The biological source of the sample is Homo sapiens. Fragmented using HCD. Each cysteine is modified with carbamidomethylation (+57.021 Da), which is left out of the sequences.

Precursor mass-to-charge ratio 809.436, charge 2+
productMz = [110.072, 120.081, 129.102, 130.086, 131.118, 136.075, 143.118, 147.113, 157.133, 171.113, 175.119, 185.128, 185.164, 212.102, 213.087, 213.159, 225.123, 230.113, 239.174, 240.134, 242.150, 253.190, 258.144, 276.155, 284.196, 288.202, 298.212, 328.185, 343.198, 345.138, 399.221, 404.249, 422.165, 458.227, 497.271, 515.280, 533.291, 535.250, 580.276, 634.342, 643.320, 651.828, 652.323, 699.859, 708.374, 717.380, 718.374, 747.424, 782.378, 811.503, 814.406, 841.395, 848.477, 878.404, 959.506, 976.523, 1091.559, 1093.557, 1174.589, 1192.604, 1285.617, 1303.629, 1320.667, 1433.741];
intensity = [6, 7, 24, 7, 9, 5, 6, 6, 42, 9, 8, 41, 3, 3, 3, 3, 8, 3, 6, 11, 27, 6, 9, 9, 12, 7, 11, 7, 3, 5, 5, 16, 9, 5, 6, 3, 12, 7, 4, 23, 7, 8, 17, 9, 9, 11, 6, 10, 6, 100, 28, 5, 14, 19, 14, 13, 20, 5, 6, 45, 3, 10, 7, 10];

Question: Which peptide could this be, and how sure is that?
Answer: AILQTDQTLTEKEK
Certainty: 99%

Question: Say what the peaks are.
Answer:
m/z 147.113: y1
m/z 276.155: y2
m/z 404.249: y3
m/z 533.291: y4
m/z 634.342: y5
m/z 747.424: y6
m/z 848.477: y7
m/z 976.523: y8
m/z 1091.559: y9
m/z 1192.604: y10
m/z 1320.667: y11
m/z 1433.741: y12
m/z 717.380: y12(2+)
m/z 185.128: b2
m/z 298.212: b3
m/z 129.102: y1-H2O
m/z 130.086: y1-NH3
m/z 258.144: y2-H2O
m/z 515.280: y4-H2O
m/z 959.506: y8-NH3
m/z 1174.589: y10-H2O
m/z 1303.629: y11-NH3
m/z 651.828: y11-H2O(2+)
m/z 652.323: y11-NH3(2+)
m/z 708.374: y12-H2O(2+)
m/z 157.133: a2
m/z 212.102: int. QT-H2O
m/z 230.113: int. QT
m/z 242.150: int. LQ
m/z 343.198: int. LQT
m/z 345.138: int. QTD
m/z 458.227: int. LQTD

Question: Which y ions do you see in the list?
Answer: y1, y2, y3, y4, y5, y6, y7, y8, y9, y10, y11 and y12.

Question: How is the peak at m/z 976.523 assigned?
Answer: m/z 976.523 is assigned as y8, that is, the last 8 residues (QTLTEKEK), charge 1+.

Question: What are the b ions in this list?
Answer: b2 and b3.

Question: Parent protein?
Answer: Guanylate-binding protein 1 (GBP1, P32455), residues 474 to 487.